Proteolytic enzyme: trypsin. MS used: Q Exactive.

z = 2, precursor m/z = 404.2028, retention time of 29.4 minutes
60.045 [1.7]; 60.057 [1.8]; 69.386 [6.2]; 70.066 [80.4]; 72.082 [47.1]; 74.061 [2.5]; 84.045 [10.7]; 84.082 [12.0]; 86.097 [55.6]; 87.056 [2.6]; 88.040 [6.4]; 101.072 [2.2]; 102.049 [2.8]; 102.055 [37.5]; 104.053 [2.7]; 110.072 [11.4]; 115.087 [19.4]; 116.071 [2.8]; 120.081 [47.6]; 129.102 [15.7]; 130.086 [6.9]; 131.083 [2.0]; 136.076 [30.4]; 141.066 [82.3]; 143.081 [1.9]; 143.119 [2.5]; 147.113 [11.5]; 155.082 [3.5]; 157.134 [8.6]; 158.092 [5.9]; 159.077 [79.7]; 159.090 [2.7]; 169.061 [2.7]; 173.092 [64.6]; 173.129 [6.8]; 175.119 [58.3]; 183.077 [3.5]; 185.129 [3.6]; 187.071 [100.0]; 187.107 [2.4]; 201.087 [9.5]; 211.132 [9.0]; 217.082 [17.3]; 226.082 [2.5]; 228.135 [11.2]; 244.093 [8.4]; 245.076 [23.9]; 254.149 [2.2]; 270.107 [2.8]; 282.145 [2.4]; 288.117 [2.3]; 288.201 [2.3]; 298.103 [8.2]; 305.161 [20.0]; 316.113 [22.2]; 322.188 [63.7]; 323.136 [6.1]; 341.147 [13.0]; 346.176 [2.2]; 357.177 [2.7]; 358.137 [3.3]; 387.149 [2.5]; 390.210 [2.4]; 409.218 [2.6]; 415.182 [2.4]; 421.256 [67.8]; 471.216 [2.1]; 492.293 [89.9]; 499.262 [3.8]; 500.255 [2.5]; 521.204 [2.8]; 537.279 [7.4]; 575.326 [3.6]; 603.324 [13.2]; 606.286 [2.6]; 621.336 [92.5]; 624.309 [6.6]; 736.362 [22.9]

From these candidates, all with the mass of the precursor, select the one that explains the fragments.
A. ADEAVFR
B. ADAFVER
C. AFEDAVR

The peptide is ADEAVFR (A). b and y ion matches: 9 for A, 4 for B and 2 for C.

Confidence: 99%
Fragment ions: 175.119 [y1 +R], 322.188 [y2 +F], 421.256 [y3 +V], 492.293 [y4 +A], 621.336 [y5 +E], 736.362 [y6 +D], 187.071 [b2 +AD], 316.113 [b3 +E], 387.149 [b4 +A], 158.092 [y1-NH3], 305.161 [y2-NH3], 603.324 [y5-H2O], 169.061 [b2-H2O], 298.103 [b3-H2O], 159.077 [a2], 288.117 [a3], 173.092 [internal EA-CO], 183.077 [internal EA-H2O], 201.087 [internal EA], 217.082 [internal DE-CO], 245.076 [internal DE], 415.182 [internal DEAV], 72.082 [imm. V], 84.045 [imm. E-H2O], 88.040 [imm. D], 102.055 [imm. E], 120.081 [imm. F]